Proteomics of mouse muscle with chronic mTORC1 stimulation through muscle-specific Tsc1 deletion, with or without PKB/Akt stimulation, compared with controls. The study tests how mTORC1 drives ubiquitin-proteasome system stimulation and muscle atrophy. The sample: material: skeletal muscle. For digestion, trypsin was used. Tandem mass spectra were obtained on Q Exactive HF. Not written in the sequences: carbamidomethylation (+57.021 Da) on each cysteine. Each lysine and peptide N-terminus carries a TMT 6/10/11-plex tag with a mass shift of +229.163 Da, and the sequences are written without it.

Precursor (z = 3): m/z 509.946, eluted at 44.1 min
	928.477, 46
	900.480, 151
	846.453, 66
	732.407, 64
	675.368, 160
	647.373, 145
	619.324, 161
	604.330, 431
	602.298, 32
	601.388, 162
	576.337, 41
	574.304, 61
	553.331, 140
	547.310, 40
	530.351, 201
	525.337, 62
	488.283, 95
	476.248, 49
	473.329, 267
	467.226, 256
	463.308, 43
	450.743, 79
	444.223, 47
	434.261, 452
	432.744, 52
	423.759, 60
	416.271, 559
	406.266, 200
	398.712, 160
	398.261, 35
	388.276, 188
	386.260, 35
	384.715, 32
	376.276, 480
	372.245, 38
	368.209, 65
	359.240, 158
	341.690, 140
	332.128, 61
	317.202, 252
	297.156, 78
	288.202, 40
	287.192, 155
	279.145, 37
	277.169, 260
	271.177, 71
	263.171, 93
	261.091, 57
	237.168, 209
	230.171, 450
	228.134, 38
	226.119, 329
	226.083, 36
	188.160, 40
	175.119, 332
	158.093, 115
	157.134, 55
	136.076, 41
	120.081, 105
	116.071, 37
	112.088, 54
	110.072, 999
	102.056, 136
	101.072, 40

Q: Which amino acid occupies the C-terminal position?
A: Arginine, symbol R.

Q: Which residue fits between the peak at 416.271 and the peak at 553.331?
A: The gap amounts to 137.060; the matching residue is histidine (H) at residue mass 137.059.

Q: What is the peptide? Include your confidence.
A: SVHENLMEAIR (99%)

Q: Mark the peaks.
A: 102.056 -> immonium E, 110.072 -> immonium H, 112.088 -> immonium R-NH3, 158.093 -> y1-NH3, 175.119 -> y1, 228.134 -> internal NL, 230.171 -> tag ion, 261.091 -> internal ME, 271.177 -> y2-NH3, 277.169 -> b3++, 288.202 -> y2, 317.202 -> b1, 332.128 -> internal MEA, 341.690 -> b4++, 359.240 -> y3, 388.276 -> a2, 398.261 -> b2-H2O, 398.712 -> b5++, 416.271 -> b2, 488.283 -> y4, 525.337 -> a3, 553.331 -> b3, 602.298 -> y5-NH3, 619.324 -> y5, 732.407 -> y6, 846.453 -> y7

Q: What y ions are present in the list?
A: y1, y2, y3, y4, y5, y6 and y7.

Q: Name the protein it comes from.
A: Leiomodin-2 (Lmod2, Q3UHZ5), residues 523 to 533.

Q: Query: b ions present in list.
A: b1, b2, b3, b4 and b5.

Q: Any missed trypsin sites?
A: There are none.